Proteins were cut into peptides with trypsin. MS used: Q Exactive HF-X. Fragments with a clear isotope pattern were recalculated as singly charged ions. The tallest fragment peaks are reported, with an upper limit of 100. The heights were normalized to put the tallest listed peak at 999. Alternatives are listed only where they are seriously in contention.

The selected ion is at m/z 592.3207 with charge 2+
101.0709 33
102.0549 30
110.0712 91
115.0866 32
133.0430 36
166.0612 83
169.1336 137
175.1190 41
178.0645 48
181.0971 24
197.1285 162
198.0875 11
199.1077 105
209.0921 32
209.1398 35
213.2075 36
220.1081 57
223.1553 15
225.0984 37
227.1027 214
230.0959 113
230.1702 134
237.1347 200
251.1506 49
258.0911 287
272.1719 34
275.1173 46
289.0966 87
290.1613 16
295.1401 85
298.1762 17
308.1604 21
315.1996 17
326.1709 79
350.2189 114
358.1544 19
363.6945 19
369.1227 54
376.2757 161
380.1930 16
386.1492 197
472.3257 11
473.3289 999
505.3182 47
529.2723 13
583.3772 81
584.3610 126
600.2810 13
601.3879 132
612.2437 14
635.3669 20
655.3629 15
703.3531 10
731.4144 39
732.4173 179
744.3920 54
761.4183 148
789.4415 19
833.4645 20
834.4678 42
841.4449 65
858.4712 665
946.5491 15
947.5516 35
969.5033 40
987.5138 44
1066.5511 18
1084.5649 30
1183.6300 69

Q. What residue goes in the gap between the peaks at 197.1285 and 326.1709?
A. The interval measures 129.0424 and matches glutamate (E), residue mass 129.0426.

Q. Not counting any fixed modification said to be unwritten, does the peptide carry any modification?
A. Yes. Reportable: carbamidomethylation on C5 and a TMT 6/10/11-plex tag on K8.

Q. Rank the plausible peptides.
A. VPEPC[Carbamidomethyl]QPK[TMT6plex]
Posterior probability: 0.99

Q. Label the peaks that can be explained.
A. 473.33 (y2) | 858.47 (y5) | 258.09 (internal PC[Carbamidomethyl]) | 227.10 (internal PE) | 386.15 (internal PC[Carbamidomethyl]Q) | 197.13 (b2) | 376.28 (y1) | 761.42 (y4) | 169.13 (a2) | 230.17 (tag ion) | 601.39 (y3) | 584.36 (y3-NH3) | 230.10 (internal PC[Carbamidomethyl]-CO) | 199.11 (internal PE-CO) | 289.10 (internal C[Carbamidomethyl]Q) | 583.38 (y3-H2O) | 326.17 (b3) | 1183.63 (precursor) | 841.44 (y5-NH3) | 744.39 (y4-NH3) | 987.51 (y6) | 969.50 (y6-H2O) | 133.04 (imm. C(cam)) | 101.07 (imm. Q) | 209.09 (internal PE-H2O) | 1084.56 (y7) | 102.05 (imm. E) | 308.16 (b3-H2O) | 1066.55 (y7-H2O) | 298.18 (a3) | 612.24 (internal PEPC[Carbamidomethyl]Q)

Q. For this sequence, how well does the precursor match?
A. The calculated m/z comes out at 592.3208, for an error of -0.1 ppm.